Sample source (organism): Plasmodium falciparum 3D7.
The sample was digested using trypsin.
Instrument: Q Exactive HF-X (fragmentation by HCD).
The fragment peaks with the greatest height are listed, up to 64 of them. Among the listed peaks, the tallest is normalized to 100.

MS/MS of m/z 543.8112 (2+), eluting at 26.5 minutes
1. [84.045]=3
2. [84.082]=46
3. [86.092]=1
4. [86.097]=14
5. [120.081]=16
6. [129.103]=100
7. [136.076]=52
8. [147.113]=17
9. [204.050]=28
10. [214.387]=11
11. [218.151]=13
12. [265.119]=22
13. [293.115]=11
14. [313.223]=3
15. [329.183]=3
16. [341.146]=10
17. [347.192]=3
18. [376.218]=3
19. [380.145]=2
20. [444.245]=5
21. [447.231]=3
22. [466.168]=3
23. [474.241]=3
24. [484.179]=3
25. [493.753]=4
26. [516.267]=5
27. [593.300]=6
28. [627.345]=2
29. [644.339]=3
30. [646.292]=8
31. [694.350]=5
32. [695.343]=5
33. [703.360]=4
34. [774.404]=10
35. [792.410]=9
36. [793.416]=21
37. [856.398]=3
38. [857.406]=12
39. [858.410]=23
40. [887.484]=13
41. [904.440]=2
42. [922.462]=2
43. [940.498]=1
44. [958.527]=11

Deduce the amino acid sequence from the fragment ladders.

For the precursor at m/z 543.8112 in charge state 2+, the neutral mass is 1085.608 Da.

y-ion ladder, read starting at the C-terminus, from H2O plus a proton (19.018):
y1 147.113: +128.095 = K
y2 218.151: +71.038 = A
y3 347.192: +129.041 = E
y ion 703.360: +356.168 = residues left unassigned
y ion 774.404: +71.044 = A
y ion 887.484: +113.080 = L/I
y ion 958.527: +71.043 = A
What remains between the final y ion and the whole peptide (MH+)? 128.09 = K

b series | from N-terminus | start H+ (1.007):
b ion 313.223: +312.216 = a mass that would fit R + R
b ion 627.345: +314.122 = possibly Q + W
b ion 940.498: +313.153 = residues left unassigned
MH+ less water exceeds the last b ion by 128.11, corresponding to K

Given the precursor mass, the b ion at 627.345 and the y ion at 703.360 break bonds that are 243.08 apart: possibly D + Q, or E + N, or G + W
Given the precursor mass, the b ion at 627.345 and the y ion at 347.192 break bonds that are 113.09 apart: L/I

Sequence with mass gaps: KALA[gap 243.08]LEAK. L = Leu or Ile.

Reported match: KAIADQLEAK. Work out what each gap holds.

The gap of 243.08 is DQ, calculated 243.086.
Whole peptide: calculated 1085.608 Da, measured 1085.608.

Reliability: 99%
Labelled peaks:
* 129.103 = y1-H2O
* 84.082 = imm(K-NH3)
* 147.113 = y1
* 86.097 = imm(L/I)
* 887.484 = y8
* 218.151 = y2
* 958.527 = y9
* 774.404 = y7
* 444.245 = y8^2
* 703.360 = y6
* 329.183 = y3-H2O
* 347.192 = y3
* 313.223 = b3
* 84.045 = imm(E-H2O)
* 627.345 = b6
* 940.498 = b9